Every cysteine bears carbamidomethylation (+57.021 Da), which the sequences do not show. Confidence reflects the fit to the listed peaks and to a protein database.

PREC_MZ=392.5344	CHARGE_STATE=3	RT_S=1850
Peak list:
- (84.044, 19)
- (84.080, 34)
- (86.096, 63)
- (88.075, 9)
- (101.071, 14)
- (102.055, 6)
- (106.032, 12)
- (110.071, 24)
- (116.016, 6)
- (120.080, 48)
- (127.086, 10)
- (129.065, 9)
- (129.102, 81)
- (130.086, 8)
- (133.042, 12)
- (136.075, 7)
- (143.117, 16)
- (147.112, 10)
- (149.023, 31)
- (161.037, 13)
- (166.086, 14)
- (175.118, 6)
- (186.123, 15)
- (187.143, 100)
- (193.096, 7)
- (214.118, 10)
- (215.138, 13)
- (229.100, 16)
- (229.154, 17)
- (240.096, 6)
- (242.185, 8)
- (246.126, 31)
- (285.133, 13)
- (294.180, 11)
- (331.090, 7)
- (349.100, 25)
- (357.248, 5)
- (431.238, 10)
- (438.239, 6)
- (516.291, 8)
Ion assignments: y(1)+ +K 147.112 | y(2)+ +F 294.180 | y(3)+ +H 431.238 | y(1)-H2O+ 129.102 | y(1)-NH3+ 130.086 | a(1)+ 133.042 | a(2)+ 246.126 | imm E-H2O 84.044 | imm K-NH3 84.080 | imm L/I 86.096 | imm Q 101.071 | imm E 102.055 | imm H 110.071 | imm F 120.080
Proposed sequence: CIEQTLHFK
Match probability: 0.45
Competing matches: none of these (0.55)
Measured neutral mass: 1174.581 Da

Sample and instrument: Proteolysis was carried out with trypsin. The fragments were produced by HCD.